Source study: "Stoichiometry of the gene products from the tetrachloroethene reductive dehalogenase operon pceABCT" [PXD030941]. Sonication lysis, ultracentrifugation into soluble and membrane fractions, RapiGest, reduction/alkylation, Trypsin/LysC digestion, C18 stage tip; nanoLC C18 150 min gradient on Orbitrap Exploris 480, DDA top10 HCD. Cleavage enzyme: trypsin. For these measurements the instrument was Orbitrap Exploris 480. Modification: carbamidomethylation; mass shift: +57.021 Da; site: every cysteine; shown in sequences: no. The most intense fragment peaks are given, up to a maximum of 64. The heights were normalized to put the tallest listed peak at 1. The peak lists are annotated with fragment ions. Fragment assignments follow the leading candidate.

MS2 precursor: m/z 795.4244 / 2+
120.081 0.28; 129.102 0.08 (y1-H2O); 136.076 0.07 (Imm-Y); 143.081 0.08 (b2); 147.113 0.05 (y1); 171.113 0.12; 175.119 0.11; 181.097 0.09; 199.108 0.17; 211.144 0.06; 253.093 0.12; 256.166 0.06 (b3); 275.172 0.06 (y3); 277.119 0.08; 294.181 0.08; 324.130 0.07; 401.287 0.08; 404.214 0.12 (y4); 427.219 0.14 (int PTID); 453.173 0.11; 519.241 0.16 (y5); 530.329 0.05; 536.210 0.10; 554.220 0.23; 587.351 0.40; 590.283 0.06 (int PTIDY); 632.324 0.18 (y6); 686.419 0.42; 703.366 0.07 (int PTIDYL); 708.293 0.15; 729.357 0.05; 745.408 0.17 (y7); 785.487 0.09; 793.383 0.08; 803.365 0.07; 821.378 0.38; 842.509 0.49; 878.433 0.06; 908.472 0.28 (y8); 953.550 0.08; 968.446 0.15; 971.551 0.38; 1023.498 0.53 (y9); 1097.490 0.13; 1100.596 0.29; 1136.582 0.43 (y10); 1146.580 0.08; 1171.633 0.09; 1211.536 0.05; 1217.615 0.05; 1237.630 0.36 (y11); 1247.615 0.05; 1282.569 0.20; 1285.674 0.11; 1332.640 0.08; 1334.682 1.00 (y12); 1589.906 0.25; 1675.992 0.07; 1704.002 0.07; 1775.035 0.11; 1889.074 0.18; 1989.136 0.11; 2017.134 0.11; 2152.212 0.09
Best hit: AALPTIDYLIDEGAK
Estimated confidence: 99%
Alternative assignments: nothing close
Modifications: none
Calculated mass: 1588.8348 Da
Share of listed intensity explained: 37%
Bond coverage: 12 of 14
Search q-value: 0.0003
Precursor neutral mass: 1588.834 Da
Order taken from the database: G13-A14
Probable second peptide in the scan: DHAETPGIFENAEEGVVGEIIR/3 at m/z 794.72, with y1 175.119, b2 253.093, b3 324.130, y3 401.287, b4 453.173, y4 530.329, b5 554.220, y5 587.351, y6 686.419, b7 708.293, y7 785.487, b8 821.378, y8 842.509, b9 968.446, y9 971.551, b10 1097.490, y10 1100.596, y11 1171.633, b11 1211.536, b12 1282.569, y12 1285.674